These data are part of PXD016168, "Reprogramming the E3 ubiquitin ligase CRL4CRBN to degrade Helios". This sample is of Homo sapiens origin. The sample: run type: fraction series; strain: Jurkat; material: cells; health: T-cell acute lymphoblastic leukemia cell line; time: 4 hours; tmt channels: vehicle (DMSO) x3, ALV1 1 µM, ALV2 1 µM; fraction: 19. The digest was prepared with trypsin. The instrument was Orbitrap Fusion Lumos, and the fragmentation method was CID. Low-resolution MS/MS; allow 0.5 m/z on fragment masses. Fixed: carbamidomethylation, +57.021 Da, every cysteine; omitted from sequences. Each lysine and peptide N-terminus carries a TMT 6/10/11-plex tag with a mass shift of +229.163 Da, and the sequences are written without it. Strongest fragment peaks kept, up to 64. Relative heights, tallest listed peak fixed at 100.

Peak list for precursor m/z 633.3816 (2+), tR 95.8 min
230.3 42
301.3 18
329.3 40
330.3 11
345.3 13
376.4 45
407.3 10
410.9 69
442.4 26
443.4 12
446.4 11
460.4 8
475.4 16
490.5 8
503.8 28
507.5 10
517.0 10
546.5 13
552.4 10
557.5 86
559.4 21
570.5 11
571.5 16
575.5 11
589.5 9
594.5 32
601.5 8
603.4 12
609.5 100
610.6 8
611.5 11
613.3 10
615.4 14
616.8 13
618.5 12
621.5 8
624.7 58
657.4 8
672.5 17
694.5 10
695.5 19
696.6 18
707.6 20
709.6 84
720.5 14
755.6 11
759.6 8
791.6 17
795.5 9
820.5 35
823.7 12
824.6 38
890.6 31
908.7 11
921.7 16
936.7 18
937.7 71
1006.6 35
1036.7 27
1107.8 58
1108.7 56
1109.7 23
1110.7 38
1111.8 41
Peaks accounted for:
| m/z | ion |
|---|---|
| 345.3 | b1+ |
| 376.4 | y1+ |
| 410.9 | y5++ |
| 446.4 | b2+ |
| 490.5 | y2-NH3+ |
| 507.5 | y2+ |
| 559.4 | b3+ |
| 594.5 | y3+ |
| 624.7 | prec-H2O++ |
| 672.5 | b4+ |
| 707.6 | y4+ |
| 759.6 | b5+ |
| 820.5 | y5+ |
| 890.6 | b6+ |
| 921.7 | y6+ |
Peptide candidates:
1. DTLISMK	very high, 99%
PTMs: only the fixed ones
Precursor error: +1.6 ppm
Backbone bonds with an ion: 6 of 6
Protein: Probable E3 ubiquitin-protein ligase HERC1 (HERC1, Q15751)
Taxon: Homo sapiens
Order not fixed by the main ion series: none